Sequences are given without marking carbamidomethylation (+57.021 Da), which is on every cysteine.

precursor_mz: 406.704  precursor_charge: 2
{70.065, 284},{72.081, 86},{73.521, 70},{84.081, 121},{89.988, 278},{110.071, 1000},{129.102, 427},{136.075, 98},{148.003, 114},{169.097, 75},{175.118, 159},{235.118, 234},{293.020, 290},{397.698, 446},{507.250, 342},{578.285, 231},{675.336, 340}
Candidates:
1. HPASASSR: 99%
Modified residues: none | Molecular formula: C32H53N13O12 | Calculated mass: 811.3937 Da | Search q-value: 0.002 | Source protein: Nucleolar complex protein 4 homolog (Noc4l, Q8BHY2) | Position in protein: 4-11 | Organism: Mus musculus | Observed mass: 811.393 Da | Order taken from the database: S4-S7
Assigned peaks:
| m/z | ion |
|---|---|
| 110.071 | Imm-H |
| 397.698 | parent-H2O++ |
| 507.250 | y5 |
| 675.336 | y7 |
| 70.065 | Imm-P |
| 235.118 | b2 |
| 578.285 | y6 |
| 175.118 | y1 |
| 169.097 | int PA |

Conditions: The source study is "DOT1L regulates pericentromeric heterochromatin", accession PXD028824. Species: Mus musculus. The sample: material: embryonic stem cells. The enzyme used for digestion was trypsin. Run on Q Exactive Plus.